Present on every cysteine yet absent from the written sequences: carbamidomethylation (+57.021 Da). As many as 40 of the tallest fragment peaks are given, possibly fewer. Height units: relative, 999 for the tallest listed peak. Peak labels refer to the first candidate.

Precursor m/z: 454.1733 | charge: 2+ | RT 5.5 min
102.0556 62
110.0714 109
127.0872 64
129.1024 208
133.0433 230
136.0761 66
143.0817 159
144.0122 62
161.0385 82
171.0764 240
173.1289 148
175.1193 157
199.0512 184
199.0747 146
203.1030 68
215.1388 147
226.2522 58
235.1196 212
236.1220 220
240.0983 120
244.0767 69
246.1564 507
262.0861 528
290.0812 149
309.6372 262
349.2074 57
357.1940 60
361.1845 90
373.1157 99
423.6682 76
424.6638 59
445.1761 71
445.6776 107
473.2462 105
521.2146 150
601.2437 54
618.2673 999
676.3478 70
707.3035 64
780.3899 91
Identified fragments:
  175.1193 y1 +R
  246.1564 y2 +A
  361.1845 y3 +D
  521.2146 y4 +C
  618.2673 y5 +P
  309.6372 y5²⁺
  290.0812 b2 +CE
  601.2437 y5-NH3
  133.0433 a1
  262.0861 a2
  373.1157 int(PCD)
  102.0556 Imm-E
Best candidate: CEPCDAR
Assignment confidence: confident
Mods: only the fixed ones
Formula: C33H54N12O14S2
Matched intensity: 51%
Bonds covered: 5 of 6
From protein: Insulin-like growth factor-binding protein 3 (IGFBP3, P17936)
Location: 40-46
Observed mass: 906.332 Da
Residues the ladder does not order: C1-E2

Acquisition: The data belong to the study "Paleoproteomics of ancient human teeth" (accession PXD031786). Sample origin: Homo sapiens. Metaproteomes of ancient human teeth from historic sites were characterised by shotgun proteomics to identify human and microbial proteins and their origins. Several teeth were each analysed as multiple sub-samples, using an iterative database search strategy. Proteins briefly migrated on SDS-PAGE, excised as a single band, cysteines alkylated, trypsin digested; label-free shotgun LC-MS/MS on an Orbitrap Exploris 480. Sample details: material: ancient tooth. Enzymatic digestion was performed using trypsin. Instrument of acquisition: Orbitrap Exploris 480.